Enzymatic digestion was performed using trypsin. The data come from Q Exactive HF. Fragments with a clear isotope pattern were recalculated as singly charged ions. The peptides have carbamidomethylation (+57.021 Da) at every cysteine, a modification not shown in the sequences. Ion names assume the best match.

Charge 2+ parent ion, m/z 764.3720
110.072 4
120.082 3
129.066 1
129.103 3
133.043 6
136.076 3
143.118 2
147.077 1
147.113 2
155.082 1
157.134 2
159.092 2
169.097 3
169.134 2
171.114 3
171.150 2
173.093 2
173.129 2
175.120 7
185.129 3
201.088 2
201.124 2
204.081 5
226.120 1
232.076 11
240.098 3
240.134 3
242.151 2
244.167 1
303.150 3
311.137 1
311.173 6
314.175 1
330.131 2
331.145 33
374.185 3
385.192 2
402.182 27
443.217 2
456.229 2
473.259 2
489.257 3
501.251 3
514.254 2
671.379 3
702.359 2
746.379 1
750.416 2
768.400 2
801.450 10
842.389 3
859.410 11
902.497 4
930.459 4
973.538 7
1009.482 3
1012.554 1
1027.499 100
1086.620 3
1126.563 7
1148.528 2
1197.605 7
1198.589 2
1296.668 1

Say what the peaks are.
175.120 [y1], 489.257 [y4], 859.410 [y8], 1027.499 [y10], 514.254 [y10^2], 1126.563 [y11], 1197.605 [y12], 1296.668 [y13], 232.076 [b2], 331.145 [b3], 402.182 [b4], 501.251 [b5], 842.389 [y8-NH3], 1009.482 [y10-H2O], 133.043 [a1], 204.081 [a2], 303.150 [a3], 374.185 [a4], 473.259 [a5], 129.066 [internal AG], 143.118 [internal AV-CO], 155.082 [internal PG], 169.097 [internal PA], 171.114 [internal AV], 173.093 [internal EA-CO], 201.088 [internal EA], 226.120 [internal APG], 242.151 [internal AVA], 159.092 [Imm-W]

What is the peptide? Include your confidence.
1. CAVAVPAPGSEAGWR (0.99)

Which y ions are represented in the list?
y1, y4, y8, y10, y11, y12 and y13.

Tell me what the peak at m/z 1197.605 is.
m/z 1197.605 represents y12, namely the last 12 residues (AVPAPGSEAGWR), charge 1+.

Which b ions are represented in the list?
b2, b3, b4 and b5.